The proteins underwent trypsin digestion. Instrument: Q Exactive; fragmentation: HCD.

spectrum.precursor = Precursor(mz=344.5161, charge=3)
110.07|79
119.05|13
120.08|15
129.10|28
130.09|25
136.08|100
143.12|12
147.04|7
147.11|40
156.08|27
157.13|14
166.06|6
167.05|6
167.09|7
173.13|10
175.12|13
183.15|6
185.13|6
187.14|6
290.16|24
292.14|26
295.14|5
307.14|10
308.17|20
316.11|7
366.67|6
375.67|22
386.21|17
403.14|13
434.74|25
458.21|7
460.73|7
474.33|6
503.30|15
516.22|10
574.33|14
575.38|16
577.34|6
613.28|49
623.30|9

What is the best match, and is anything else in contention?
{"YPH[Carbamidomethyl]MLSVK": "fairly high"}

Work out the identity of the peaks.
Imm-H = 110.07, y1-H2O = 129.10, y1-NH3 = 130.09, Imm-Y = 136.08, y1 = 147.11, y7+++ = 290.16, y6++ = 386.21, y7++ = 434.74, y5 = 577.34, int PH[Carbamidomethyl]MLS = 623.30